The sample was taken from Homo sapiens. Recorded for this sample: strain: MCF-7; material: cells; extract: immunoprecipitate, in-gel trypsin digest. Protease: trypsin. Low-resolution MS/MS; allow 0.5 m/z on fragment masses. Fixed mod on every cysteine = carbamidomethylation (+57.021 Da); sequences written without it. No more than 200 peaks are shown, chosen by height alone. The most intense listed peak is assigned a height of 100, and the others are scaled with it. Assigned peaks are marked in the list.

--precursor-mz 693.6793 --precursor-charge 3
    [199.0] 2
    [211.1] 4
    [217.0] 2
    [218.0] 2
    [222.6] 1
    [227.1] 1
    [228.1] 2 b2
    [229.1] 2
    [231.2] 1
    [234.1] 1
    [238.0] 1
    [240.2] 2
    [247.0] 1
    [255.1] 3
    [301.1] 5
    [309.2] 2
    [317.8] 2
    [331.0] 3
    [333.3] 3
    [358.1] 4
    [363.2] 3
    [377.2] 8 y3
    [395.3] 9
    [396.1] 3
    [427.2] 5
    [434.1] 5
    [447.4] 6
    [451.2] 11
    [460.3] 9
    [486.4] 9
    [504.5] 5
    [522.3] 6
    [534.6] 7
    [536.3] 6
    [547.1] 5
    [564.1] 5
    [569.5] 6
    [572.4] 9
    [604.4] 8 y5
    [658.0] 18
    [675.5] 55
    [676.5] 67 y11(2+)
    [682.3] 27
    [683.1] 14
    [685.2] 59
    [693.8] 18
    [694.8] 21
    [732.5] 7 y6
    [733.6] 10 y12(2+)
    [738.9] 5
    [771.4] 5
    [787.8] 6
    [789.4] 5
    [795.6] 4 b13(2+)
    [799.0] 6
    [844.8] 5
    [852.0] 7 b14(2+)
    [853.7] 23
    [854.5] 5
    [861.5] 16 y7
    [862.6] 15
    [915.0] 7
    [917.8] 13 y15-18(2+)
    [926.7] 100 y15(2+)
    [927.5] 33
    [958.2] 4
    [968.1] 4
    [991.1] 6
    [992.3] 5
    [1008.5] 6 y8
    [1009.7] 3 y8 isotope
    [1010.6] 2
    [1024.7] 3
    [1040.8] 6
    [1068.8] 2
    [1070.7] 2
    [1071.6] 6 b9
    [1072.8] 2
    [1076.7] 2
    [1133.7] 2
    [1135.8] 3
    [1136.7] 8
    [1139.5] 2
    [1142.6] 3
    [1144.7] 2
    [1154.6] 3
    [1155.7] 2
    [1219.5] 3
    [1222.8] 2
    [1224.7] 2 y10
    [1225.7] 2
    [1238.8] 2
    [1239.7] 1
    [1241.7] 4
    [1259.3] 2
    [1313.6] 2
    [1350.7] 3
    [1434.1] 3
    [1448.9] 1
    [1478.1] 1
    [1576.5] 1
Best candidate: VQEQELKSEFEQNLSE(me)K 85%
Elemental formula: C89H143N23O34; Calculated monoisotopic mass: 2078.0168 Da; Share of listed intensity explained: 31%; Cleavages seen: 10 of 16; Protein's organism: Homo sapiens; Measured neutral mass: 2078.016 Da; Residues whose order the peaks leave open: V1-Q2, E3-E5, S8-E9, S15-K17